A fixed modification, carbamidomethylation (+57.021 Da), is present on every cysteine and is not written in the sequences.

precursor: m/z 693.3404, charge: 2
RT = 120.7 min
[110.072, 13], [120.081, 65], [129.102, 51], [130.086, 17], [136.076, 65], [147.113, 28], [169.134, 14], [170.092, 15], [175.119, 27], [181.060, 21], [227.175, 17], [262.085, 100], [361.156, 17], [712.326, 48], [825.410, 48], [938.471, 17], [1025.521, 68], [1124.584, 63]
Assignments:
- y1, 175.12
- y6, 712.33
- y7, 825.41
- y9, 1025.52
- y10, 1124.58
- b2, 262.09
- b3, 361.16
- internal-IL, 227.18
- imm(F), 120.08
Candidate peptides: {"NM(ox)VSILSSFESR": "90%"}
Mods: oxidation on M2
Explained intensity: 65%
Bonds covered: 5 of 11
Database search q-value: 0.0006
Residues whose order the peaks leave open: N1-M2, S4-I5, S7-S11

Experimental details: Source organism: Mus musculus. The digestion used trypsin. Spectrometer: Q Exactive Plus.